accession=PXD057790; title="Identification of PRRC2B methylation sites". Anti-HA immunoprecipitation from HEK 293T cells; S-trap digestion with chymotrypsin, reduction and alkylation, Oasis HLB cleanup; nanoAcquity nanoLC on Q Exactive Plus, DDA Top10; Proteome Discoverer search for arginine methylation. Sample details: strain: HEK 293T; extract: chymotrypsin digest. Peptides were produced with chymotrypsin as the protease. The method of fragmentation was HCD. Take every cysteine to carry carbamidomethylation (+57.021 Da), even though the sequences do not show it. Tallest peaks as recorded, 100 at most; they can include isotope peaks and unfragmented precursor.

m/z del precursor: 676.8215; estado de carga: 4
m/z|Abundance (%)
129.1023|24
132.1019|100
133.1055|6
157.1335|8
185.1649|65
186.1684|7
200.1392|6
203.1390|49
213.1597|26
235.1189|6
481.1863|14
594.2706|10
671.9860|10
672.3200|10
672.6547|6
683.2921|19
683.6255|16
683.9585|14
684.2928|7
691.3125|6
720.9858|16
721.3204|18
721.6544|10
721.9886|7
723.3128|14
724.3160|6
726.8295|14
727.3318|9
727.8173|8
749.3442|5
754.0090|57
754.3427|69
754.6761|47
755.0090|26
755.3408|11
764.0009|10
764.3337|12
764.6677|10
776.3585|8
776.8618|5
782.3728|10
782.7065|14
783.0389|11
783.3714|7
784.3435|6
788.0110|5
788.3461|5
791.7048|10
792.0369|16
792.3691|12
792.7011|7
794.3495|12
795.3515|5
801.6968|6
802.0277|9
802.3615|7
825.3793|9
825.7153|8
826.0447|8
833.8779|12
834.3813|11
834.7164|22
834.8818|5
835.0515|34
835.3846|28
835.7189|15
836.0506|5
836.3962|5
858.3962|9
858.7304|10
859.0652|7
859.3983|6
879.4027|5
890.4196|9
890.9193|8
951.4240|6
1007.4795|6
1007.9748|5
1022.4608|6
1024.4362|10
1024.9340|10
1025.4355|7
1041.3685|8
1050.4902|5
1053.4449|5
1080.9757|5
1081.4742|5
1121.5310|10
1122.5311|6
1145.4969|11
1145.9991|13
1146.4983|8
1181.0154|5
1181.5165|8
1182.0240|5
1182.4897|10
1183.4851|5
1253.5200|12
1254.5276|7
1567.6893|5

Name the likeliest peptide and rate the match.
VLGDQQHCDEAKAVDIPHMDIEAL, firm

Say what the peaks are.
132.1019	y1
133.1055	y1 iso1
185.1649	a2
186.1684	a2 iso1
200.1392	int(AK)
203.1390	y2
213.1597	b2
235.1189	int(PH)
481.1863	int(PHMD)
594.2706	int(PHMDI)
671.9860	b18³⁺
672.3200	b18³⁺ iso1
672.6547	b18³⁺ iso2
691.3125	b12²⁺
723.3128	int(PHMDIE)
724.3160	int(PHMDIE) iso1
726.8295	b13²⁺
727.3318	b13²⁺ iso1
754.0090	b20³⁺
754.3427	b20³⁺ iso1
754.6761	b20³⁺ iso2
755.0090	b20³⁺ iso3
776.3585	b14²⁺
776.8618	b14²⁺ iso1
791.7048	b21³⁺
792.0369	b21³⁺ iso1
792.3691	b21³⁺ iso2
792.7011	b21³⁺ iso3
833.8779	b15²⁺
834.3813	b15²⁺ iso1
834.7164	b22³⁺
834.8818	b15²⁺ iso2
835.0515	b22³⁺ iso1
835.3846	b22³⁺ iso2
835.7189	b22³⁺ iso3
858.3962	b23³⁺
858.7304	b23³⁺ iso1
859.0652	b23³⁺ iso2
859.3983	b23³⁺ iso3
890.4196	b16²⁺
890.9193	b16²⁺ iso1
1007.4795	b18²⁺
1007.9748	b18²⁺ iso1
1053.4449	b9
1182.4897	b10
1183.4851	b10 iso1
1253.5200	b11
1254.5276	b11 iso1